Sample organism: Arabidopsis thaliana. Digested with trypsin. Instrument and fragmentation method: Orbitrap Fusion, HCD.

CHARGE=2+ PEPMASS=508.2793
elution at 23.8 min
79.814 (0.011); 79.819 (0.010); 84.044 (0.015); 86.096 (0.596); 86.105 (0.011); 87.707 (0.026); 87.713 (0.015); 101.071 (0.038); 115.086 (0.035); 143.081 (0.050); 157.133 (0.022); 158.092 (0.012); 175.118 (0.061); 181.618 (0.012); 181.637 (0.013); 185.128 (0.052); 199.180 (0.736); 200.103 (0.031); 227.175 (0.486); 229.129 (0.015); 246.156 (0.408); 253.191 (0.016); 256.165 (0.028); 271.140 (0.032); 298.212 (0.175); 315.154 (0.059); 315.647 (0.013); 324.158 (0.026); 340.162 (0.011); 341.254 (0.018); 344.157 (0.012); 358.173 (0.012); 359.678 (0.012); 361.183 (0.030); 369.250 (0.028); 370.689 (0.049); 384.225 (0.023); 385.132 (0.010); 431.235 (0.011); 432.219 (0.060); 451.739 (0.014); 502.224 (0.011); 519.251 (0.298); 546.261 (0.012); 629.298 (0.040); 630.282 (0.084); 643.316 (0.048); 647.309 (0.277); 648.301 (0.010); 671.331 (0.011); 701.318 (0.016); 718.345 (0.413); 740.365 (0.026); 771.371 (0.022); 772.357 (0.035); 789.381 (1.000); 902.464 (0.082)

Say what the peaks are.
789.381 -> y8, 199.180 -> a2, 86.096 -> Imm-L/I, 227.175 -> b2, 718.345 -> y7, 246.156 -> y2, 519.251 -> y5, 647.309 -> y6, 298.212 -> b3, 630.282 -> y6-NH3, 902.464 -> y9, 175.118 -> y1, 432.219 -> y4, 315.154 -> y6-H2O^2+, 185.128 -> internal LA, 143.081 -> internal AA, 629.298 -> y6-H2O, 101.071 -> Imm-Q, 115.086 -> internal AA-CO, 772.357 -> y8-NH3, 271.140 -> internal AAQ, 200.103 -> internal AQ, 361.183 -> y3, 256.165 -> internal LAA, 369.250 -> b4, 324.158 -> y6^2+, 384.225 -> internal LAAQ, 771.371 -> y8-H2O, 157.133 -> internal LA-CO, 341.254 -> a4, 701.318 -> y7-NH3, 229.129 -> y2-NH3, 84.044 -> Imm-Q-NH3, 451.739 -> y9^2+, 315.647 -> y6-NH3^2+, 359.678 -> y7^2+, 158.092 -> y1-NH3, 358.173 -> internal AAQS, 344.157 -> y3-NH3, 502.224 -> y5-NH3

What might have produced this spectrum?
LLAAQSADAR - near certain

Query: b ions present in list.
b2, b3 and b4.